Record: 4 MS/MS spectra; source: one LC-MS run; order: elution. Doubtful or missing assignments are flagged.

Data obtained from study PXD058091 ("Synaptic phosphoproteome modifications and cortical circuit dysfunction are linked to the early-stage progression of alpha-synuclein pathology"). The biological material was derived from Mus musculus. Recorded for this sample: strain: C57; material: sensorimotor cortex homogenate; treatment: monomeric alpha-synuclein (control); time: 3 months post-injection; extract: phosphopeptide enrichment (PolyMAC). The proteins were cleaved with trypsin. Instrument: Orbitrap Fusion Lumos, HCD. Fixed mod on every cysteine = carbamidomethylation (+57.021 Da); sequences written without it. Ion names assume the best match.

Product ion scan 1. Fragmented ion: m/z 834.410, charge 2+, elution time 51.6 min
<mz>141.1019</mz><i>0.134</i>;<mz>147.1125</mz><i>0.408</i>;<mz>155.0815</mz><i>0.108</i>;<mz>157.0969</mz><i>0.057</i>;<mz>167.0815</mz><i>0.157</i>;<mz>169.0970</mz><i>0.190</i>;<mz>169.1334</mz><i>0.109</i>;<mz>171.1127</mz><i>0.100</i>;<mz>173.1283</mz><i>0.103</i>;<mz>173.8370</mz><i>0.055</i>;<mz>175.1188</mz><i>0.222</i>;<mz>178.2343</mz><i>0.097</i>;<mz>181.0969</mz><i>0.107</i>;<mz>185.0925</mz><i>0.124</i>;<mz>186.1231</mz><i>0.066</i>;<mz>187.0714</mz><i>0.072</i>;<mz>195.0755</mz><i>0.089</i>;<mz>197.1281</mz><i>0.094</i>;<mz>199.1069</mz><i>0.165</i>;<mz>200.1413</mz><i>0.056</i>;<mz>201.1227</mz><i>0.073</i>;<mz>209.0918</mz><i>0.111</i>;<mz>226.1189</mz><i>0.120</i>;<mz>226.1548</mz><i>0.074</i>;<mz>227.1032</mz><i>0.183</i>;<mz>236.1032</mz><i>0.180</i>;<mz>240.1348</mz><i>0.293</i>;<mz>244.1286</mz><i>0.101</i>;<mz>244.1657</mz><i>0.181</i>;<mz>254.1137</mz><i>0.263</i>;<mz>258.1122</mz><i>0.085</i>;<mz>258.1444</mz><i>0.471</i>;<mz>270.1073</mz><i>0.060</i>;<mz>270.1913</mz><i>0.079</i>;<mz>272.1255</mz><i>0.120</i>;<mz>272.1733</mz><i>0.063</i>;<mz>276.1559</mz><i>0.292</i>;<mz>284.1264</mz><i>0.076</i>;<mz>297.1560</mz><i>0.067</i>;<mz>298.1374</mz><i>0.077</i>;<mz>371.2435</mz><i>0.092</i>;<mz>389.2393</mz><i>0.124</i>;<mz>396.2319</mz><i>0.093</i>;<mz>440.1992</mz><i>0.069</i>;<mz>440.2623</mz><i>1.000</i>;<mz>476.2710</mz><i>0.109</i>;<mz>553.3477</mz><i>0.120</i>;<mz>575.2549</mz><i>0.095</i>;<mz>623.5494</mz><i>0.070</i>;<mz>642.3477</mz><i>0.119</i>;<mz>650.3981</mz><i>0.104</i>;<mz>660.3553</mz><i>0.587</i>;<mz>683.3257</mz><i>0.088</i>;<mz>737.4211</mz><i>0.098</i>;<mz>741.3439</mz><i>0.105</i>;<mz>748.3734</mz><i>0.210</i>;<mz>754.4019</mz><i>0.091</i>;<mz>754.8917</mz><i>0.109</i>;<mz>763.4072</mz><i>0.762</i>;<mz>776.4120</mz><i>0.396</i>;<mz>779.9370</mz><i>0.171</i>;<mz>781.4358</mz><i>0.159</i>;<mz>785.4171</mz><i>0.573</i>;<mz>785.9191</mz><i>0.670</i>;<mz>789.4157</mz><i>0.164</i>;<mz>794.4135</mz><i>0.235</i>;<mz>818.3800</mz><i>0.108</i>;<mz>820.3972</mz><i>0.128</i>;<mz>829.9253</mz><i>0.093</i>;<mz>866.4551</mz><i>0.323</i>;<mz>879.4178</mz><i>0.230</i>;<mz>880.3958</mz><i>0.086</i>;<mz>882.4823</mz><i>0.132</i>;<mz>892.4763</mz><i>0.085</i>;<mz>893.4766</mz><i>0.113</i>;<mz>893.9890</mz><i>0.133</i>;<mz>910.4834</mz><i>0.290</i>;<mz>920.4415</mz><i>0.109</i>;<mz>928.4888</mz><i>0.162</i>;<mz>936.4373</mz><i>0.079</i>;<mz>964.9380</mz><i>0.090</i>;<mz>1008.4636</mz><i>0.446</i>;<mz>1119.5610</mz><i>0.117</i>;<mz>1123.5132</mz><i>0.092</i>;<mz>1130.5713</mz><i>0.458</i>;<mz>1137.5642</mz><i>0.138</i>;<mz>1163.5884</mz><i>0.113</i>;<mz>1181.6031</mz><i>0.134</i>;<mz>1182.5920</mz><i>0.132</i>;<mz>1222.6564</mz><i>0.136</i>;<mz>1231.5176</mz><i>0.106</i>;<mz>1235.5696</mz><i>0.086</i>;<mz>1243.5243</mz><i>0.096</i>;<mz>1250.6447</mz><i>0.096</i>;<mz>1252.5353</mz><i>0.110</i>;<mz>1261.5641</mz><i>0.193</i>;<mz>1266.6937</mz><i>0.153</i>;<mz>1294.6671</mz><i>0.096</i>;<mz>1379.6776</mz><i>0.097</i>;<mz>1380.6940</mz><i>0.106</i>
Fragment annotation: 440.2623 (b4-H3PO4) | 785.9191 (prec-H3PO4^2 13C) | 660.3553 (y6) | 785.4171 (prec-H3PO4^2) | 258.1444 (y2-H2O) | 1130.5713 (y10) | 1008.4636 (b8) | 147.1125 (y1) | 276.1559 (y2) | 910.4834 (b8-H3PO4) | 254.1137 (int PSS-H2O) | 879.4178 (b7) | 748.3734 (b6) | 1261.5641 (b11-H2O) | 781.4358 (b7-H3PO4) | 1181.6031 (b11-H3PO4) | 389.2393 (y3) | 272.1255 (int PSS) | 642.3477 (y6-H2O) | 920.4415 (y8) | 476.2710 (y4) | 650.3981 (b6-H3PO4) | 1294.6671 (b12-H3PO4) | 371.2435 (b3) | 270.1913 (b2)
First choice: RITS(+79.97)PLMEPSSIEK
ID confidence: 0.98
Runners-up: none found
Share of listed intensity explained: 43%
Cleavages seen: 10 of 13

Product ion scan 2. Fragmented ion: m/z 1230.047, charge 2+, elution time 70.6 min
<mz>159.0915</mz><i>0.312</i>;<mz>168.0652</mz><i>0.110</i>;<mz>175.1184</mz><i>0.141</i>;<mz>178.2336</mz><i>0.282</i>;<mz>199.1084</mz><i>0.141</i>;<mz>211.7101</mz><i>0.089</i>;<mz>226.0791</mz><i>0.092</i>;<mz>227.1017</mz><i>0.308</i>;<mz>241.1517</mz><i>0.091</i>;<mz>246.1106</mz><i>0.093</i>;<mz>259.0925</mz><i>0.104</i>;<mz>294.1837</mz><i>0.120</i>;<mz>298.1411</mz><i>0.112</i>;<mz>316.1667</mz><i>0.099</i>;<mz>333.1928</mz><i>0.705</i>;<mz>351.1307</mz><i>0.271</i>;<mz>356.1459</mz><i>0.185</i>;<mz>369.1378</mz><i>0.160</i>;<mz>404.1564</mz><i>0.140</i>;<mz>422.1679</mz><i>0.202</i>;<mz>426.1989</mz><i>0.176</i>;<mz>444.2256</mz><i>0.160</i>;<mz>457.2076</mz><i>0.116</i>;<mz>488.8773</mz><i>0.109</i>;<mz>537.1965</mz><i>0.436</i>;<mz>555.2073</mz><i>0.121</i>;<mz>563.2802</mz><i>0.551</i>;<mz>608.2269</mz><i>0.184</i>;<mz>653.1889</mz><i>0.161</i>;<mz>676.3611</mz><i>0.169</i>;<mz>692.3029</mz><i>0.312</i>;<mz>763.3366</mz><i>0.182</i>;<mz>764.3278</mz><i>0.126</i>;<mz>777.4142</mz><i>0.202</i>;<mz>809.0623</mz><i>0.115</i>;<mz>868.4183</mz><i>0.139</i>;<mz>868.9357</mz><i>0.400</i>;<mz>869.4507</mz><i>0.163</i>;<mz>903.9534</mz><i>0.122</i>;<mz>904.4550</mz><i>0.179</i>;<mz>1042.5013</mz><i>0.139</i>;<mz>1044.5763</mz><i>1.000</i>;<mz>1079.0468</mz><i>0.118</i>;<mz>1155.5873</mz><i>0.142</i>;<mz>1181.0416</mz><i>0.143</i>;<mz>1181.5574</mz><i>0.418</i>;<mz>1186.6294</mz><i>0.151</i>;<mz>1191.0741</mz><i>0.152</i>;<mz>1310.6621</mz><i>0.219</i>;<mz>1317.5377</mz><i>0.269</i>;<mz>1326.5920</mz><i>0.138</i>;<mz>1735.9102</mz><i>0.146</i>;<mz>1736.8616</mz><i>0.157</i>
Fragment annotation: 1044.5763 (y9) | 333.1928 (y2) | 563.2802 (y4) | 692.3029 (int PEAQHE) | 159.0915 (immonium W) | 227.1017 (int PE) | 1317.5377 (b13-H3PO4) | 1310.6621 (y11) | 777.4142 (y6) | 904.4550 (y16^2 13C) | 426.1989 (int PEAQ) | 676.3611 (y5) | 653.1889 (b6) | 444.2256 (y3-H2O) | 369.1378 (b4-H3PO4) | 1181.0416 (prec-H3PO4^2) | 1155.5873 (y10-H2O) | 199.1084 (int PE-CO) | 903.9534 (y16^2) | 555.2073 (b6-H3PO4) | 298.1411 (int APE) | 316.1667 (y2-NH3)
First choice: (-17.03)-QSST(+79.97)ADAPEAQHEPGITITEWK
ID confidence: 0.35
Runners-up: (-17.03)-QS(+79.97)STADAPEAQHEPGITITEWK, probability 0.30; (-17.03)-QSS(+79.97)TADAPEAQHEPGITITEWK, probability 0.25
These differ only in where the modification sits.

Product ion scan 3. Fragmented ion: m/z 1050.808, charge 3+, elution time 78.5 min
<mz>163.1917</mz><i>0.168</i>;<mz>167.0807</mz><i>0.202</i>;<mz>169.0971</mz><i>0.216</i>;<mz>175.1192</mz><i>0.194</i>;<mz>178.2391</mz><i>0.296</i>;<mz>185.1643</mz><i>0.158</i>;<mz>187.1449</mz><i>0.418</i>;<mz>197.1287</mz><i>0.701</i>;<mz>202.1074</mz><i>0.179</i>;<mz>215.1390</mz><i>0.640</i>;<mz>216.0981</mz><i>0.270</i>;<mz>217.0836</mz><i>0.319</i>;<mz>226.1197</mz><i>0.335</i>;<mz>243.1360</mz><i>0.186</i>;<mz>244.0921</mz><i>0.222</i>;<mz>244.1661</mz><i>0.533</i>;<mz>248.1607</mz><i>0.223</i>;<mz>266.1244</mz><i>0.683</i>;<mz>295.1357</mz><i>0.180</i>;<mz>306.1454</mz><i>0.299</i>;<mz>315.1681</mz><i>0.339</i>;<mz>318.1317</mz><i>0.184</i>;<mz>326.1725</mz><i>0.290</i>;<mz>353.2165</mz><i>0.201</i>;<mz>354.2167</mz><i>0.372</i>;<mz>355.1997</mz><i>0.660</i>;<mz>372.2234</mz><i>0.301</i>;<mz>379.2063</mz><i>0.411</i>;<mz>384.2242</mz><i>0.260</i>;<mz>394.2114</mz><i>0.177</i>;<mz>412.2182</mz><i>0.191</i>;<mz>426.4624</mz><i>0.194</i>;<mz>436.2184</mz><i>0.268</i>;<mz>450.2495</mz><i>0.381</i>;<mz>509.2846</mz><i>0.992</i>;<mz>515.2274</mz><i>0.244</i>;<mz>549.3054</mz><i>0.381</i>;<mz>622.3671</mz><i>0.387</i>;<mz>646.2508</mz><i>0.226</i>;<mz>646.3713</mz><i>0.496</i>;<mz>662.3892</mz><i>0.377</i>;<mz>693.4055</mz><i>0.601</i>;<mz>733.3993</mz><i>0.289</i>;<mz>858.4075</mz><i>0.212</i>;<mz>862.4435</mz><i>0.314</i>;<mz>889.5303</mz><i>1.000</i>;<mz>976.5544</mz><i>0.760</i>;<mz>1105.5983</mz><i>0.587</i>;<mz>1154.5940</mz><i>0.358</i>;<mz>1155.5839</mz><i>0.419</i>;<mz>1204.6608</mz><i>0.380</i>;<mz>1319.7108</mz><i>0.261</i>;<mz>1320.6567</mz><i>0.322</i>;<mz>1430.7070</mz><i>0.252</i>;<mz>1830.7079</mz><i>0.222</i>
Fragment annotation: 889.5303 (y8) | 509.2846 (y4) | 976.5544 (y9) | 197.1287 (b2-H2O) | 266.1244 (int HQ) | 355.1997 (y3-NH3) | 215.1390 (b2) | 693.4055 (y6) | 1105.5983 (y10) | 244.1661 (y2) | 646.3713 (int PVAIHQ) | 187.1449 (a2) | 379.2063 (int IHQ) | 622.3671 (y5) | 450.2495 (int AIHQ) | 1204.6608 (y11) | 354.2167 (y3-H2O) | 226.1197 (int QP) | 217.0836 (int ES) | 372.2234 (y3) | 326.1725 (b3-H2O) | 216.0981 (int DQ-CO) | 1319.7108 (y12) | 244.0921 (int DQ) | 858.4075 (b8-H3PO4) | 243.1360 (int LE) | 318.1317 (int TES)
First choice: LTESMT(+79.97)NVLEGDSMDQDVESPVAIHQPK
ID confidence: 0.40
Runners-up: LTES(+79.97)MTNVLEGDSMDQDVESPVAIHQPK, probability 0.25; LTESMTNVLEGDS(+79.97)MDQDVESPVAIHQPK, probability 0.15; other, probability 0.20
These differ only in where the modification sits.

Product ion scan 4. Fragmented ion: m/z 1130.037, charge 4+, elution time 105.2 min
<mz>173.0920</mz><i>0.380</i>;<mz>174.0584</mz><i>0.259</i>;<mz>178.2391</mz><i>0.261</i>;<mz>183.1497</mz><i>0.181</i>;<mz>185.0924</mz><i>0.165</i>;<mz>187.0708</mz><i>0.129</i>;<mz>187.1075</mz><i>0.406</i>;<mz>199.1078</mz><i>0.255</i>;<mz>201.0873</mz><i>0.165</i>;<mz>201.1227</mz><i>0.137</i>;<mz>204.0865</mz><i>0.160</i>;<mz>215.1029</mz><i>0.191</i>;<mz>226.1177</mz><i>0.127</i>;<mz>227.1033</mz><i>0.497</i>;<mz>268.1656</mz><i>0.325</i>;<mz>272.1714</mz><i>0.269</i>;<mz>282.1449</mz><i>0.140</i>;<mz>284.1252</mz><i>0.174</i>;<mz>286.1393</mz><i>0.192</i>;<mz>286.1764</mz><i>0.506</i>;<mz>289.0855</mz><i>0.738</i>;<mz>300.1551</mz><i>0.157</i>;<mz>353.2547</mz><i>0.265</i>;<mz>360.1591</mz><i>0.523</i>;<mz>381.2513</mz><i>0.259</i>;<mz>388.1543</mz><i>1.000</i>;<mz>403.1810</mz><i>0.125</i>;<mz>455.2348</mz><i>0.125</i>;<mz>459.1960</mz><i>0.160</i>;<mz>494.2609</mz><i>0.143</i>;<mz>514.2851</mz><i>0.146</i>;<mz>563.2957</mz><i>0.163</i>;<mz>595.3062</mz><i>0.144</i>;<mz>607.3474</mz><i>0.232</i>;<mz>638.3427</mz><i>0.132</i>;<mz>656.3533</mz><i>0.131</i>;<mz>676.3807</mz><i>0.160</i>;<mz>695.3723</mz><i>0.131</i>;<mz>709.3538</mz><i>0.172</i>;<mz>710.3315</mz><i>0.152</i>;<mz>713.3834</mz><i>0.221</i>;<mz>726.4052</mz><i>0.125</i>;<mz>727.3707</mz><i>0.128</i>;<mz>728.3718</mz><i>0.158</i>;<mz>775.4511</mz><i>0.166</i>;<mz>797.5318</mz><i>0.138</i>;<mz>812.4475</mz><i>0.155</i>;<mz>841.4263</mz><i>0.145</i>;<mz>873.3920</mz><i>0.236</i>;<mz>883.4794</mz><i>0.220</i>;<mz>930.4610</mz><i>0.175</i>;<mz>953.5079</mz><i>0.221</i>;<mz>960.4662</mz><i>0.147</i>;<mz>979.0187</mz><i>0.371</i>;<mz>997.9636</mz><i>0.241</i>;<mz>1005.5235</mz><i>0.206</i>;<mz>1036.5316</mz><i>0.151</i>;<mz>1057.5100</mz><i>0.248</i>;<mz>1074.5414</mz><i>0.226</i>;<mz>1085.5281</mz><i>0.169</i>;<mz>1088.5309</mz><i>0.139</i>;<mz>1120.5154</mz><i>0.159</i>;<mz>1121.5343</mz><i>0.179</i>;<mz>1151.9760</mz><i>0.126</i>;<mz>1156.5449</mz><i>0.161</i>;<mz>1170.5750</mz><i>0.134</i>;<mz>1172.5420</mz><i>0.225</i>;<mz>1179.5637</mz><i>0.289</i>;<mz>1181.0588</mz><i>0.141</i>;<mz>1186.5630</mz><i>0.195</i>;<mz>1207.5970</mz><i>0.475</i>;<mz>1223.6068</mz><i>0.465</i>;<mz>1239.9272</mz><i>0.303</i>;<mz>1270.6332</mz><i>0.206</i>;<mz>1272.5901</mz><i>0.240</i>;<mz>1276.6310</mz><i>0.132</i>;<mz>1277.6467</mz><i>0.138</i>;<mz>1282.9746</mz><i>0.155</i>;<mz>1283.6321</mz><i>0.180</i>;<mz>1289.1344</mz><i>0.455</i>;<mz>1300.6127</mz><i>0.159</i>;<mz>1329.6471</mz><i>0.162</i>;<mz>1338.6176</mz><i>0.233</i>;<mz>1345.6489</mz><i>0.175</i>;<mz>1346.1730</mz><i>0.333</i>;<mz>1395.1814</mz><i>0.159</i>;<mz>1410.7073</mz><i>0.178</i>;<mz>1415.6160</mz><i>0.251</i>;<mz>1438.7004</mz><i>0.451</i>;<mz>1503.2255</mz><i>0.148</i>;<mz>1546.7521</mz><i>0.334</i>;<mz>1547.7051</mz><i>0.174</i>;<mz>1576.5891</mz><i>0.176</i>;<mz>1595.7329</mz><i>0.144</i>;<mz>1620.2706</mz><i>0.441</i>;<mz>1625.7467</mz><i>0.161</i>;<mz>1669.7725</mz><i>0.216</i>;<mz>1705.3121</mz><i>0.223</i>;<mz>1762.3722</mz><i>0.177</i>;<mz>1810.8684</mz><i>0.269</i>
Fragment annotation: 388.1543 (b3) | 289.0855 (b2) | 360.1591 (a3) | 227.1033 (int PE) | 1207.5970 (y10) | 1223.6068 (y21-H3PO4^2) | 1289.1344 (y22-H3PO4^2) | 1438.7004 (y25-H3PO4^2) | 1620.2706 (y28-H3PO4^2) | 979.0187 (y16-H3PO4^2) | 1546.7521 (y27-H3PO4^2) | 268.1656 (int PLG) | 1239.9272 (y32^3) | 1179.5637 (y19^2) | 272.1714 (y2) | 1810.8684 (y31^2) | 174.0584 (b1) | 381.2513 (int PLGL) | 199.1078 (int PE-CO) | 1272.5901 (y21^2) | 607.3474 (int PEPLGL) | 1074.5414 (y9-H2O) | 1705.3121 (y30-H3PO4^2) | 1005.5235 (y8) | 286.1393 (int DVA) | 215.1029 (int DV) | 284.1252 (int ADP) | 1085.5281 (y17^2) | 775.4511 (y6) | 563.2957 (y4) | 459.1960 (b4) | 676.3807 (y5) | 300.1551 (int GEL) | 1036.5316 (y17-H3PO4^2) | 1503.2255 (y26-H3PO4^2) | 595.3062 (y10-H2O^2) | 1595.7329 (y27^2) | 494.2609 (y8-H2O^2) | 282.1449 (y4^2) | 187.0708 (int AD) | 226.1177 (int QP)
First choice: (+42.01)-MDVADPEPLGLFSEGELMSVGMDT(+79.97)FIHRIDSTEVIYQPR
ID confidence: 0.70
Runners-up: (+42.01)-MDVADPEPLGLFSEGELMSVGMDTFIHRIDS(+79.97)TEVIYQPR, probability 0.15; other, probability 0.15
These differ only in where the modification sits.
Probably co-isolated: VSDTVVEPYNATLSVHQLVENTDETYSIDNEALYDICFR/4 at m/z 1130.78, with 187.1075 (b2) | 403.1810 (b4) | 710.3315 (y5) | 873.3920 (y6) | 1057.5100 (y8) | 1186.5630 (y9)